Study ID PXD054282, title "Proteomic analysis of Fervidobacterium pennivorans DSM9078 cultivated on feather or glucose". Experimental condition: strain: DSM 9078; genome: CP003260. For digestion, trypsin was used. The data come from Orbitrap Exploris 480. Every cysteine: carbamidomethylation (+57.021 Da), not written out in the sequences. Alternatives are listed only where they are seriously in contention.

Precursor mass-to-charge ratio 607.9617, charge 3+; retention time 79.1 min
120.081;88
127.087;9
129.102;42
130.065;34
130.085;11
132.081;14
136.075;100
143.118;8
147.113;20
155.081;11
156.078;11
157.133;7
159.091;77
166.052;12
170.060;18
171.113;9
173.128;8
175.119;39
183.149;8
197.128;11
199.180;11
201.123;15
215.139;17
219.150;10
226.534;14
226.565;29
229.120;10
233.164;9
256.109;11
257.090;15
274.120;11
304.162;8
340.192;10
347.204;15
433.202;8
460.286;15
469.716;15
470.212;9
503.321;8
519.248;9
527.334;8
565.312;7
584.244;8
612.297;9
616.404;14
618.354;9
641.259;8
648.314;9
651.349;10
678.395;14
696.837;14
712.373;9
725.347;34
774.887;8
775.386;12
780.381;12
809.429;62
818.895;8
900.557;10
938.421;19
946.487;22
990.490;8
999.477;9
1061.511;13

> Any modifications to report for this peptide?
None.

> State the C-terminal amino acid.
Arginine (R).

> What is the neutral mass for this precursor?
The neutral mass is 1820.863 Da, from (m/z − 1.00728) × 3.

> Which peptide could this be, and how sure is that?
#1 WSVGPSFDHPFNIYR (confidence 99%)

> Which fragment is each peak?
175.119 = y1+, 565.312 = y4+, 712.373 = y5+, 809.429 = y6+, 946.487 = y7+, 1061.511 = y8+, 648.314 = y10++, 696.837 = y11++, 725.347 = y12++, 774.887 = y13++, 274.120 = b2+, 256.109 = b2-H2O+, 127.087 = int. GP-CO, 155.081 = int. GP, 584.244 = int. PSFDH, 120.081 = imm F, 136.075 = imm Y, 159.091 = imm W, 775.386 = y13++ isotope